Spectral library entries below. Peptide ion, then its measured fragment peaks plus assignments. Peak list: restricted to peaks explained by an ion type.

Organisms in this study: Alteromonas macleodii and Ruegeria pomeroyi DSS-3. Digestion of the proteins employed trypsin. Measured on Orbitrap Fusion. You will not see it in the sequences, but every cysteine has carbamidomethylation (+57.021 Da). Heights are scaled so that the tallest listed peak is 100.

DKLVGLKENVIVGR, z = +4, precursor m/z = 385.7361
(157.097 : 3) "int. VG"
(158.092 : 14) "y1-NH3"
(171.112 : 6) "int. GL"
(175.119 : 46) "y1"
(185.164 : 16) "int. LV-CO"
(213.159 : 13) "int. LV"
(215.114 : 13) "y2-NH3"
(226.118 : 14) "b2-H2O"
(232.140 : 20) "y2"
(244.129 : 13) "b2"
(258.144 : 4) "int. KE"
(270.180 : 6) "int. LVG"
(305.181 : 7) "b6-NH3++"
(312.226 : 6) "int. VIV"
(314.183 : 8) "y3-NH3"
(331.208 : 100) "y3"
(339.202 : 12) "b3-H2O"
(343.161 : 3) "int. ENV"
(357.213 : 12) "b3"
(444.293 : 20) "y4"
(456.282 : 9) "b4"
(471.254 : 6) "int. KENV"
(499.287 : 6) "b9++"
(513.299 : 4) "b5"
(626.383 : 9) "b6"
Certainty: 99%

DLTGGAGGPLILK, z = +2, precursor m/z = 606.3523
(159.076 : 12) "int. TG"
(197.128 : 5) "int. LT-H2O"
(201.123 : 100) "a2"
(211.143 : 4) "int. PL"
(212.103 : 5) "int. GGP"
(215.139 : 3) "int. LT"
(216.098 : 13) "int. TGG"
(229.118 : 34) "b2"
(260.197 : 19) "y2"
(287.135 : 5) "int. TGGA"
(312.154 : 8) "b3-H2O"
(324.228 : 3) "int. PLI"
(325.187 : 10) "int. GGPL"
(330.166 : 7) "b3"
(373.281 : 7) "y3"
(426.196 : 3) "b5-H2O"
(583.418 : 7) "y5"
(640.437 : 8) "y6"
(697.459 : 31) "y7"
(768.495 : 14) "y8"
(825.518 : 23) "y9"
(882.539 : 36) "y10"
(983.587 : 19) "y11"
Certainty: 99%

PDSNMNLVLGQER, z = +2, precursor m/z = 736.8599
(175.119 : 51) "y1"
(185.092 : 31) "a2"
(185.164 : 5) "int. LV-CO"
(213.087 : 51) "b2"
(213.160 : 6) "int. LV"
(228.134 : 98) "int. NL"
(300.119 : 33) "b3"
(304.161 : 11) "y2"
(359.175 : 32) "int. MNL"
(386.166 : 5) "a4"
(396.150 : 18) "b4-H2O"
(397.134 : 22) "b4-NH3"
(414.160 : 32) "b4"
(432.221 : 5) "y3"
(489.241 : 82) "y4"
(528.177 : 5) "b5-NH3"
(545.205 : 19) "b5"
(585.297 : 6) "y5-NH3"
(602.325 : 95) "y5"
(642.215 : 20) "b6-NH3"
(701.392 : 100) "y6"
(728.346 : 15) "prec-NH3++"
(755.307 : 17) "b7-NH3"
(772.328 : 7) "b7"
(928.520 : 77) "y8"
(1059.562 : 39) "y9"
(1173.601 : 20) "y10"
(1260.635 : 44) "y11"
(1358.642 : 6) "y12-NH3"
(1375.651 : 42) "y12"
Certainty: 99%

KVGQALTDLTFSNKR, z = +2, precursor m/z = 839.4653
(158.092 : 11) "y1-NH3"
(175.119 : 100) "y1"
(186.087 : 19) "int. GQ"
(200.103 : 10) "int. QA"
(257.124 : 30) "int. GQA"
(285.157 : 10) "int. VGQ"
(370.209 : 9) "int. GQAL"
(396.225 : 14) "b4-NH3"
(456.294 : 12) "a5"
(484.290 : 9) "b5"
(504.285 : 18) "y4"
(597.371 : 13) "b6"
(651.361 : 18) "y5"
(725.888 : 26) "y13++"
(752.404 : 27) "y6"
(775.413 : 19) "y14++"
(813.445 : 19) "b8"
(830.459 : 20) "prec-H2O++"
(830.960 : 37) "prec-NH3++"
(865.487 : 52) "y7"
(980.517 : 39) "y8"
(1081.563 : 81) "y9"
(1194.653 : 51) "y10"
(1265.686 : 59) "y11"
(1450.760 : 65) "y13"
(1503.817 : 14) "b14"
(1549.827 : 18) "y14"
Certainty: 99%